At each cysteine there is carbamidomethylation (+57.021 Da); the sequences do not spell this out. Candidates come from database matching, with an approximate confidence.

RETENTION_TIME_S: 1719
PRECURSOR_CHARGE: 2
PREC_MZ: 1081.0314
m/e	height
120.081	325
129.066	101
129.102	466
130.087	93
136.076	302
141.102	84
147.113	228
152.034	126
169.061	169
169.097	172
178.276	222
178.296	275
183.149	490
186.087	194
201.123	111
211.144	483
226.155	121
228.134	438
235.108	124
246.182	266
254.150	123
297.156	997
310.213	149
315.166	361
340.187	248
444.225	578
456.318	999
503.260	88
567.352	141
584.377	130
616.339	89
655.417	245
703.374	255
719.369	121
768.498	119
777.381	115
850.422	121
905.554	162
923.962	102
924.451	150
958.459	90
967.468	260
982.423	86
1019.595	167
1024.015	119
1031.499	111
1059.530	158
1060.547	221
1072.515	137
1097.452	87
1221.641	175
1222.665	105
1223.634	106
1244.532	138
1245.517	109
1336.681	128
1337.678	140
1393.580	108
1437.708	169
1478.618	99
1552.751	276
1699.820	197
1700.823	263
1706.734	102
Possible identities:
1. [Carbamyl]-AISFFDTDSDNHLAQPLVK 90%
PTMs: carbamylation on the N-terminus
Chemical formula: C96H145N25O32
Theoretical neutral mass: 2160.0487 Da
Intensity explained: 70%
Bond coverage: 16 of 18
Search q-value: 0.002
Protein: ATP-dependent RNA helicase DDX4 (Ddx4, Q61496)
Protein's organism: Mus musculus
Neutral mass: 2160.048 Da
Residues whose order the peaks leave open: S9-D10, P16-L17
Assigned peaks: 120.08 (imm. F), 129.10 (y1-H2O), 130.09 (y1-NH3), 147.11 (y1), 183.15 (internal-PL-CO), 201.12 (internal-IS), 211.14 (internal-PL), 228.13 (b2), 235.11 (internal-SF), 246.18 (y2), 297.16 (b3-H2O), 310.21 (internal-PLV), 315.17 (b3), 444.23 (b4-H2O), 456.32 (y4), 567.35 (y5-NH3), 584.38 (y5), 655.42 (y6), 719.37 (y13^2+), 768.50 (y7), 850.42 (y15^2+), 905.55 (y8), 923.96 (y16^2+), 958.46 (b17^2+), 967.47 (y17^2+), 1019.60 (y9), 1024.02 (y18^2+), 1072.52 (p-NH3^2+), 1221.64 (y11), 1336.68 (y12), 1337.68 (y12 iso1), 1393.58 (b12), 1437.71 (y13), 1552.75 (y14), 1699.82 (y15), 1700.82 (y15 iso1)

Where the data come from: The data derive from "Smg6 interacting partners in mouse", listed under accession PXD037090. Sample organism: Mus musculus. Recorded for this sample: material: chromatoid body from testis; genotype: control (Smg6 floxed, Ngn3-Cre negative); extract: DDX4 immunoprecipitation (chromatoid body isolation). The enzyme used for digestion was trypsin. The instrument was LTQ Orbitrap Elite, and the fragmentation method was HCD.